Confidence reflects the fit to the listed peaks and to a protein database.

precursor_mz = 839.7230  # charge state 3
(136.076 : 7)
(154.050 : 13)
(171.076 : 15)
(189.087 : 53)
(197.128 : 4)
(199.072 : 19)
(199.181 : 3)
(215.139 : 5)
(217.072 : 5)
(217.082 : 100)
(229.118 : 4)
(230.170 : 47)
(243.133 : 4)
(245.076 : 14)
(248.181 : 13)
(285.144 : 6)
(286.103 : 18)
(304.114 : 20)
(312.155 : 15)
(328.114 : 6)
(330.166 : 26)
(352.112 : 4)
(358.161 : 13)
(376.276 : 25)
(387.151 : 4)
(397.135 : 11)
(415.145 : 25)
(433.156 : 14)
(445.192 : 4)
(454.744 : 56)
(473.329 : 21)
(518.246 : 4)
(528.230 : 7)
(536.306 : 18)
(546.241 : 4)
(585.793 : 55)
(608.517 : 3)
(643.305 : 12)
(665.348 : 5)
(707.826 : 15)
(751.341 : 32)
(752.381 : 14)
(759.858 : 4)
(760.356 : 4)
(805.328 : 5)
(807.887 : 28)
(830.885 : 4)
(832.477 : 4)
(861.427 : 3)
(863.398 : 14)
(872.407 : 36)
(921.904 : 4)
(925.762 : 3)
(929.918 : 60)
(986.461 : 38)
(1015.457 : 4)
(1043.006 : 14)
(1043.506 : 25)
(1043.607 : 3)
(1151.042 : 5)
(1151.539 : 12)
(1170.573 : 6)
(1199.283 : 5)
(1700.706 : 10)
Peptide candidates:
* SESELIDELSEDFDRSEC(cam)K(tmt)	99%
Mods: carbamidomethylation on C18 and a TMT 6/10/11-plex tag on K19; Elemental formula: C101[13C]4H166N25[15N]O43S; Theoretical neutral mass: 2516.1427 Da; Precursor mass error: +1.8 ppm; Bonds covered: 16 of 18
What each peak is: 376.276 y(1), 536.306 y(2), 665.348 y(3), 752.381 y(4), 454.744 y(5) 2+, 1170.573 y(7), 585.793 y(7) 2+, 643.305 y(8) 2+, 707.826 y(9) 2+, 751.341 y(10) 2+, 807.887 y(11) 2+, 872.407 y(12) 2+, 929.918 y(13) 2+, 986.461 y(14) 2+, 1043.006 y(15) 2+, 1151.042 y(17) 2+, 217.082 b(2), 304.114 b(3), 433.156 b(4), 546.241 b(5), 863.398 y(12)-H2O 2+, 199.072 b(2)-H2O, 286.103 b(3)-H2O, 415.145 b(4)-H2O, 528.230 b(5)-H2O, 189.087 a(2), 518.246 a(5), 215.139 int(EL-CO), 229.118 int(ID), 243.133 int(EL), 245.076 int(DE), 312.155 int(SEL-H2O), 330.166 int(SEL), 358.161 int(IDE), 445.192 int(DELS), 230.170 cleaved tag, 1043.506 y(15) 2+ iso1, 1151.539 y(17) 2+ iso1

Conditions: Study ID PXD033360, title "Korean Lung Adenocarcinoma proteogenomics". The sample analysed here came from Homo sapiens. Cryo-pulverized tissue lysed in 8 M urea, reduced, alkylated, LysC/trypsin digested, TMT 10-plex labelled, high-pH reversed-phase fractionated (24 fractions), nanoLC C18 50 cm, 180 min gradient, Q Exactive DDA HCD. Recorded for this sample: material: lung tissue; clinical group: never-smoker lung adenocarcinoma without EGFR or ALK alteration; extract: tryptic peptides, high-pH reversed-phase fraction, global proteome; fraction: 12. enzyme=trypsin. Fragmentation was carried out by HCD, with Q Exactive as the instrument.